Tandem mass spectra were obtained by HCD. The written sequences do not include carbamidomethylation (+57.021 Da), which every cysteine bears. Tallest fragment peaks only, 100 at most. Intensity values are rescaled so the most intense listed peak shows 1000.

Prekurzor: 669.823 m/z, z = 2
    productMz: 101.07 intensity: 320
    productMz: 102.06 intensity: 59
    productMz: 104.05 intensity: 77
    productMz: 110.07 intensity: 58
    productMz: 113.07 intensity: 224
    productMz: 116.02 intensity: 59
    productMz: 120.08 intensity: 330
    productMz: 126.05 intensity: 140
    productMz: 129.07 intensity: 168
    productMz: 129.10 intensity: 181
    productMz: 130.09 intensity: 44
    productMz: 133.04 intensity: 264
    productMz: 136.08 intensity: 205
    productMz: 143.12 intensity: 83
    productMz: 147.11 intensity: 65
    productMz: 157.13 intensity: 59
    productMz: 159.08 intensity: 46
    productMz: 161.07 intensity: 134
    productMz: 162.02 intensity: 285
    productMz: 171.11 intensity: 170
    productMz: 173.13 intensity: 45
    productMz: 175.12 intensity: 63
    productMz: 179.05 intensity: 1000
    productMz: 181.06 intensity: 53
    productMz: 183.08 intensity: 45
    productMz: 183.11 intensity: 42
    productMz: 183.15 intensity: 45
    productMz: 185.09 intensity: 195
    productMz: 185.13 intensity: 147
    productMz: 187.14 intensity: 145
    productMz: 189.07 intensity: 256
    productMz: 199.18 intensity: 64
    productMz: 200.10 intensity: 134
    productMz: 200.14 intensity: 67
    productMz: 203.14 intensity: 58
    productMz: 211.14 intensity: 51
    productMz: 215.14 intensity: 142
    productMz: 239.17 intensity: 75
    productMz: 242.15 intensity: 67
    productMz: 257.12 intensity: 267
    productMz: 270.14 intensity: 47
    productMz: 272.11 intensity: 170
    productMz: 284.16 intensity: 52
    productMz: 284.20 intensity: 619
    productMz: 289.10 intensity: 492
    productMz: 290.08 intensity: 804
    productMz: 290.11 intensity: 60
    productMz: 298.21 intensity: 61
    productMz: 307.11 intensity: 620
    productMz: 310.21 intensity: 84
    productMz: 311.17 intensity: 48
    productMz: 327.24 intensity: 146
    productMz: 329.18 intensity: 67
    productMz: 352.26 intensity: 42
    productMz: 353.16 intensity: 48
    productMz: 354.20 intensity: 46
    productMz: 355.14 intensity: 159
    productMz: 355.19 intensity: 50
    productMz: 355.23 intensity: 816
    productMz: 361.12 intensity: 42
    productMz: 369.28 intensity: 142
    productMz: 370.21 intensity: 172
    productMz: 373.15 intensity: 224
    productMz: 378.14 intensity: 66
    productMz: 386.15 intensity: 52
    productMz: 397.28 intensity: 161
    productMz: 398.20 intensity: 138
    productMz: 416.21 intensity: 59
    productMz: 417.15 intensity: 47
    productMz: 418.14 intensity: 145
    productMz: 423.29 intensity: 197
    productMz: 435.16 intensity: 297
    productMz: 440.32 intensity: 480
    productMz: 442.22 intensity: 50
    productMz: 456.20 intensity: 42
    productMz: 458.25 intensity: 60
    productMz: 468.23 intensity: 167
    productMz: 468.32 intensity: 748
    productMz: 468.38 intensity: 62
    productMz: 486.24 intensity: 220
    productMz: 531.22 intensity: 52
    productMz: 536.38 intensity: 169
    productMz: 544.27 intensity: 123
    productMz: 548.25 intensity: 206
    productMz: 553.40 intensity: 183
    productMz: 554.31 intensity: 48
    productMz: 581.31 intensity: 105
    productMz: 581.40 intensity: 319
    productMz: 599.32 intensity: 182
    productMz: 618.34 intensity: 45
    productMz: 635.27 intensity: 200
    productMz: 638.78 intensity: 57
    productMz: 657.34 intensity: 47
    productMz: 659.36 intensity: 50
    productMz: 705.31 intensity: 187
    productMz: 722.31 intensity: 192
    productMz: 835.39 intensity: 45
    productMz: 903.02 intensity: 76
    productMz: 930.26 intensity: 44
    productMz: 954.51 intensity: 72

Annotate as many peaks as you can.
179.05 [y1 +C]; 307.11 [y2 +Q]; 378.14 [y3 +A]; 435.16 [y4 +G]; 548.25 [y5 +L]; 635.27 [y6 +S]; 722.31 [y7 +S]; 835.39 [y8 +L]; 189.07 [b2 +GM]; 290.11 [b3 +T]; 289.10 [y2-H2O]; 290.08 [y2-NH3]; 361.12 [y3-NH3]; 417.15 [y4-H2O]; 418.14 [y4-NH3]; 531.22 [y5-NH3]; 272.11 [b3-H2O]; 373.15 [b4-H2O]; 486.24 [b5-H2O]; 599.32 [b6-H2O]; 161.07 [a2]; 242.15 [internal LGA]; 257.12 [internal GAQ]; 370.21 [internal LGAQ]; 101.07 [imm. Q]; 104.05 [imm. M]; 133.04 [imm. C(cam)]

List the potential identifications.
GMTTLLSSLGAQC
Reliability: 99%

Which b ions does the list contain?
b2 and b3.